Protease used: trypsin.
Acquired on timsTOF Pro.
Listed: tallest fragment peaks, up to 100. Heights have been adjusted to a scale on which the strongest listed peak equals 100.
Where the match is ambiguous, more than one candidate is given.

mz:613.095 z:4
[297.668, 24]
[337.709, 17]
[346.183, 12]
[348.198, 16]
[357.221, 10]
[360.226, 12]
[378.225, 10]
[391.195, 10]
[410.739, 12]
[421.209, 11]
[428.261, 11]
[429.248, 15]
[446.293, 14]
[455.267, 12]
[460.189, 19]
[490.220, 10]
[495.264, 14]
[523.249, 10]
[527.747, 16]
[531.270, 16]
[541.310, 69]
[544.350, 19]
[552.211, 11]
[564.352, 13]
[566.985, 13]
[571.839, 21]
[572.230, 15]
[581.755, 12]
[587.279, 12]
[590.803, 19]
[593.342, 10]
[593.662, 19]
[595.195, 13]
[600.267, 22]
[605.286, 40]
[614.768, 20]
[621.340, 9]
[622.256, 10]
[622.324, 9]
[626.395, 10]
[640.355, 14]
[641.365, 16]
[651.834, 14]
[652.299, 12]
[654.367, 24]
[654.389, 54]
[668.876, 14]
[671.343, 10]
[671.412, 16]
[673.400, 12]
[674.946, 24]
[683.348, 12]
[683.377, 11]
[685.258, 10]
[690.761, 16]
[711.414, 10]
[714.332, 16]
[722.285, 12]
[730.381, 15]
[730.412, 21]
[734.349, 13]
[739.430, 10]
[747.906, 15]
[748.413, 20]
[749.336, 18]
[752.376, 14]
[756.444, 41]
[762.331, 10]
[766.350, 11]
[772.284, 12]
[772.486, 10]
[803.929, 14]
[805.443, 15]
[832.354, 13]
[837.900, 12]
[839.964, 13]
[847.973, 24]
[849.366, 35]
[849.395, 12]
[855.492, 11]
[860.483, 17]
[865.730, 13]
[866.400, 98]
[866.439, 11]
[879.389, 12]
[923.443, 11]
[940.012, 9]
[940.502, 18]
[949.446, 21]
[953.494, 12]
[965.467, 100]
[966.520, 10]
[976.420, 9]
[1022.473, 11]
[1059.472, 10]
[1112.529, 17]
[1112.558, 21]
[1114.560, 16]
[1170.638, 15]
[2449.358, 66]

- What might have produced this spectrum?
  RLSPSLTTVSQHGIEIGEVAAKR [almost certain]

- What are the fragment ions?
  b5 at 541.310; precursor at 2449.358; b6 at 654.389; b12^2 at 654.367; y16^2 at 847.973; y11^2 at 571.839; y7 at 730.412; y14^2 13C at 748.413; y5 at 544.350; b16^2 at 860.483; y14^2 at 747.906; b11 at 1170.638; b15^2 at 803.929; y12^2 at 640.355; y6 at 673.400; b18^2 at 953.494; y4-NH3 at 428.261; b3 at 357.221; b7^2 at 378.225; a6 at 626.395
Further peaks fit a co-eluting peptide: LFVNFNENTK, 2+, precursor 613.32. Ions: b3 at 360.226; y5 at 605.286; b5 at 621.340; y7 at 866.400; y8 at 965.467; y9 at 1112.529